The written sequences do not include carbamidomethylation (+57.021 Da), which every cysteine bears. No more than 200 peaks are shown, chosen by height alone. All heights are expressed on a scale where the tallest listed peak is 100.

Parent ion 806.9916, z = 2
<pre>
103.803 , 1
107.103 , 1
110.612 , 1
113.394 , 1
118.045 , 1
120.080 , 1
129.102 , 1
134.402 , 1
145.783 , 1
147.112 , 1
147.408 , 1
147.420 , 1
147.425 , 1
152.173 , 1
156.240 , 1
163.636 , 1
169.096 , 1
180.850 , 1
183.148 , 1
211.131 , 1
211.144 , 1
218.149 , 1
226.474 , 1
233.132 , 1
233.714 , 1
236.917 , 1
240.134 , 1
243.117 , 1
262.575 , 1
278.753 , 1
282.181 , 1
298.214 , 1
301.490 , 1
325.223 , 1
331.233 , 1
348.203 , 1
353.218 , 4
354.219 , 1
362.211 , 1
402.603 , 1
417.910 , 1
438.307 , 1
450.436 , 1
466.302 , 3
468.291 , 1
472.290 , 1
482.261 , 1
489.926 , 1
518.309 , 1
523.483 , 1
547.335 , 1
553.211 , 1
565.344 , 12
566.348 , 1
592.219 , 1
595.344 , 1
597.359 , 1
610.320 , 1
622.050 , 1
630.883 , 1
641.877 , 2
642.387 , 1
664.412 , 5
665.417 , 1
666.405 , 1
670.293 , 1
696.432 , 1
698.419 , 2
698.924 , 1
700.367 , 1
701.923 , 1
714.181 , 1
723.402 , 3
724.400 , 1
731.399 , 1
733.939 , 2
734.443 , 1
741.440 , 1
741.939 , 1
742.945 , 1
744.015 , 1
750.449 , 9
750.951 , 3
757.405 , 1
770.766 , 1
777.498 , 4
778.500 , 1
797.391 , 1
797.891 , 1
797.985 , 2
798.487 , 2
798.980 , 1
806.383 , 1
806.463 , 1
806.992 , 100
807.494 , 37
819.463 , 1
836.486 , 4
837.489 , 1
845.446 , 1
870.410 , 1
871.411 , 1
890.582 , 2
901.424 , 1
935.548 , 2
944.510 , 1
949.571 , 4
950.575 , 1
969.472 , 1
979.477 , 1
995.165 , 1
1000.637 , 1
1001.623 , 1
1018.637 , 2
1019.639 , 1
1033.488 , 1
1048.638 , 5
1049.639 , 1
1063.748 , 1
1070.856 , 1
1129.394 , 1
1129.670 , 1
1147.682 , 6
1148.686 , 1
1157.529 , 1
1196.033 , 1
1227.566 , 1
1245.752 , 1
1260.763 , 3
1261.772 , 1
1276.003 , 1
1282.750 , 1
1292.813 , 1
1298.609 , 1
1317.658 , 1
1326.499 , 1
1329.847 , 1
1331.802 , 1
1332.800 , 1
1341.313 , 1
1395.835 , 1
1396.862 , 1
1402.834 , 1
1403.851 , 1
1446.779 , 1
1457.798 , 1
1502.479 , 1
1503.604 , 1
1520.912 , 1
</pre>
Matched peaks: 147.112 = y1; 218.149 = y2; 331.233 = y3; 468.291 = y4; 565.344 = y5; 664.412 = y6; 777.498 = y7; 890.582 = y8; 1018.637 = y9; 1147.682 = y10; 1260.763 = y11; 630.883 = y11²⁺; 1331.802 = y12; 666.405 = y12²⁺; 1402.834 = y13; 701.923 = y13²⁺; 750.449 = y14²⁺; 211.144 = b2; 282.181 = b3; 353.218 = b4; 466.302 = b5; 595.344 = b6; 723.402 = b7; 836.486 = b8; 949.571 = b9; 1048.638 = b10; 1282.750 = b12; 641.877 = b12²⁺; 1395.835 = b13; 698.419 = b13²⁺; 733.939 = b14²⁺; 129.102 = y1-H2O; 1129.670 = y10-H2O; 741.440 = y14-H2O²⁺; 819.463 = b8-NH3; 183.148 = a2; 325.223 = a4; 438.307 = a5; 797.985 = prec-H2O²⁺; 806.992 = prec²⁺; 169.096 = int. PA; 240.134 = int. PAA; 348.203 = int. PHL; 482.261 = int. PAAIE; 610.320 = int. PAAIEQ; 354.219 = b4+i; 566.348 = y5+i; 665.417 = y6+i; 698.924 = b13²⁺+i; 724.400 = b7+i; 734.443 = b14²⁺+i; 741.939 = y14-H2O²⁺+i; 750.951 = y14²⁺+i; 778.500 = y7+i; 798.487 = prec-H2O²⁺+i; 807.494 = prec²⁺+i; 837.489 = b8+i; 950.575 = b9+i; 1019.639 = y9+i; 1049.639 = b10+i; 1148.686 = y10+i; 1261.772 = y11+i; 1332.800 = y12+i
Likeliest peptide: LPAAIEQLIVPHLAK
ID confidence: confident
Not ruled out: none in contention
Calculated mass: 1611.9712 Da
Matched intensity: 89%
Cleavages seen: 14 of 14

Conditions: Recorded for this sample: run type: standard. Ion dissociation was performed by HCD. Sample: chemically synthesised peptides.